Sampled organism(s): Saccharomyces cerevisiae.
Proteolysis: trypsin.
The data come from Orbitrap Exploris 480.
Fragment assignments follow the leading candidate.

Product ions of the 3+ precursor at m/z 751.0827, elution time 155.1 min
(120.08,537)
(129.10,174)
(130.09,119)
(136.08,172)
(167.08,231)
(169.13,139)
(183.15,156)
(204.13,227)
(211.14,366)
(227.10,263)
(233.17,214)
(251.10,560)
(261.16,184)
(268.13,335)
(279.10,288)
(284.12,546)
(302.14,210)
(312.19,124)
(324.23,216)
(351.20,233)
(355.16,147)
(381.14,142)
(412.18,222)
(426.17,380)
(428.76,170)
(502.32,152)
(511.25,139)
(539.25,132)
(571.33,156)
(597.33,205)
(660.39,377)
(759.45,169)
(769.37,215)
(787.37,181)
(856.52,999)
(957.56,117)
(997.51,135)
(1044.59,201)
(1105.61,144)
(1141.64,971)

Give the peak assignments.
m/z 120.08: immonium F
m/z 129.10: y1-H2O+
m/z 130.09: y1-NH3+
m/z 136.08: immonium Y
m/z 183.15: internal PL-CO
m/z 211.14: internal PL
m/z 233.17: internal FL-CO
m/z 251.10: a2+
m/z 261.16: internal FL
m/z 279.10: b2+
m/z 312.19: internal TPL
m/z 324.23: internal PLL
m/z 426.17: b3+
m/z 428.76: y8++
m/z 502.32: y4+
m/z 539.25: b4+
m/z 571.33: y11++
m/z 597.33: internal PVGTIE
m/z 660.39: y6+
m/z 769.37: b6-H2O+
m/z 787.37: b6+
m/z 856.52: y8+
m/z 957.56: y9+
m/z 997.51: b8+
m/z 1044.59: y10+
m/z 1141.64: y11+

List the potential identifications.
N[Deamidated]YFLFTPLLPSTPVGTIELK
Probability correct: 0.98

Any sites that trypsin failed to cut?
None were missed.

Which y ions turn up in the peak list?
y4, y6, y8, y9, y10 and y11.